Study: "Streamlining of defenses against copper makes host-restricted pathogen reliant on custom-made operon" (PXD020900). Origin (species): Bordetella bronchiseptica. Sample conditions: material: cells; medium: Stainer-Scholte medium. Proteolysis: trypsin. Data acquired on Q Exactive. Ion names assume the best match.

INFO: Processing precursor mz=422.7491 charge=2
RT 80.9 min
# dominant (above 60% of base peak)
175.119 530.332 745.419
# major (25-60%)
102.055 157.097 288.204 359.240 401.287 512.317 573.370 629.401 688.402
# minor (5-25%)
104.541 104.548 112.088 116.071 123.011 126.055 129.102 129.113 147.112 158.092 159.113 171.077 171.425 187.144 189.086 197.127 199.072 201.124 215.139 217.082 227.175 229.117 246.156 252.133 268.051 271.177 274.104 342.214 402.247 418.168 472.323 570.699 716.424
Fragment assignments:
745.419  y7
175.119  y1
573.370  y5
688.402  y6
359.240  y3
157.097  b2
472.323  y4
199.072  DT-H2O internal
158.092  y1-NH3
189.086  DT-CO internal
129.102  a2
217.082  DT internal
246.156  y2
187.144  TL-CO internal
112.088  immonium R-NH3
342.214  y3-NH3
215.139  TL internal
274.104  GDT internal
227.175  LL internal
197.127  TL-H2O internal
129.113  immonium R
ID: VGDTLLAR, probability 0.99
PTMs: none | Mass error: +2.6 ppm | Cleavages seen: 7 of 7 | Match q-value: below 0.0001 | From protein: Alanine--tRNA ligase (alaS, Q7WHL6) | Location: 542-549 | Organism: Bordetella bronchiseptica | Measured neutral mass: 843.484 Da | Order not fixed by the main ion series: none